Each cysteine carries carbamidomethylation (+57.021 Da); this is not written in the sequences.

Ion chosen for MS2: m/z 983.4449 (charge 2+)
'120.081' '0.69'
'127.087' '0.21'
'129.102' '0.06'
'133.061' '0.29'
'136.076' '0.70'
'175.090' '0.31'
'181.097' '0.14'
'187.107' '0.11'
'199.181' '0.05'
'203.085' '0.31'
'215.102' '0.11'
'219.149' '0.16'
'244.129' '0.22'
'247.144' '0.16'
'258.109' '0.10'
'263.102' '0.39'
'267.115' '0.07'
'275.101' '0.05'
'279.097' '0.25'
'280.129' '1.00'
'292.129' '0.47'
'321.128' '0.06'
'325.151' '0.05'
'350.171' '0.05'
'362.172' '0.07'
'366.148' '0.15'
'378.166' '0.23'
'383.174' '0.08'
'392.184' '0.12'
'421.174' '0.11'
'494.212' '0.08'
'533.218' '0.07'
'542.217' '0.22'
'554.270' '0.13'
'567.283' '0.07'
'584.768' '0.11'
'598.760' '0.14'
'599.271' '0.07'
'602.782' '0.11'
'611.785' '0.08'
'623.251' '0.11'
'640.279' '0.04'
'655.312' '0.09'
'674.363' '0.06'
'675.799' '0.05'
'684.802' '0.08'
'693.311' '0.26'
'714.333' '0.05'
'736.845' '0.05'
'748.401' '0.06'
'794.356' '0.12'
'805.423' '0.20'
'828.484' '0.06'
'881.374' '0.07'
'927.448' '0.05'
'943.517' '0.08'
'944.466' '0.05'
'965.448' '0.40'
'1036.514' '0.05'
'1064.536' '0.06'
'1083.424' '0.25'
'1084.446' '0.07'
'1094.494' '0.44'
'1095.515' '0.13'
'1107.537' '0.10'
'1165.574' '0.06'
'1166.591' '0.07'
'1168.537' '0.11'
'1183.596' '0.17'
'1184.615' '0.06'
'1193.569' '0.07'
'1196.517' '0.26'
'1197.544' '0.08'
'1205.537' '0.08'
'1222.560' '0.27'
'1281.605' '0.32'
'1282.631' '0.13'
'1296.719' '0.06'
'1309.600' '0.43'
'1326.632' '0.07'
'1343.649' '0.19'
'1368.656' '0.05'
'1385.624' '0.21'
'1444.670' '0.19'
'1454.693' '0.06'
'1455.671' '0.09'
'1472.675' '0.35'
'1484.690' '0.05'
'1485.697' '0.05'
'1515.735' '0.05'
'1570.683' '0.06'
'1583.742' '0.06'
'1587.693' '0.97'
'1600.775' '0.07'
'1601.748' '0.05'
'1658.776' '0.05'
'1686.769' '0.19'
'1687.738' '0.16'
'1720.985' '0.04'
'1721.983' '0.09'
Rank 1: AMYQECGSRLLYDVFN
Estimated confidence: 99%
Chemical formula: C86H128N22O27S2; Calculated monoisotopic mass: 1964.8761 Da; Precursor error: -0.4 ppm; Backbone bonds with an ion: 12 of 15; Residues whose order the peaks leave open: A1-M2, G7-R9
Marked peaks: 120.081 is F immonium, 133.061 is y1, 136.076 is Y immonium, 175.090 is a2, 187.107 is DV-CO internal, 203.085 is b2, 215.102 is DV internal, 219.149 is VF-CO internal, 247.144 is VF internal, 258.109 is QE internal, 263.102 is y2-NH3, 279.097 is YD internal, 280.129 is y2, 292.129 is YQ internal, 362.172 is y3-NH3, 366.148 is b3, 378.166 is YDV internal, 392.184 is LYD internal, 421.174 is YQE internal, 494.212 is b4, 533.218 is b9-H2O 2+, 542.217 is b9 2+, 598.760 is b10 2+, 623.251 is b5, 655.312 is b11 2+, 736.845 is b12 2+, 794.356 is b13 2+, 1083.424 is b9, 1166.591 is y10-NH3, 1183.596 is y10, 1196.517 is b10, 1281.605 is a11, 1309.600 is b11, 1326.632 is y11-NH3, 1343.649 is y11, 1444.670 is a12, 1454.693 is y12-H2O, 1455.671 is y12-NH3, 1472.675 is b12, 1570.683 is b13-NH3, 1583.742 is y13-NH3, 1587.693 is b13, 1658.776 is a14, 1686.769 is b14

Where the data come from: Sample details: run type: standard. Fragmentation by HCD. These are synthetic peptides, not a digest.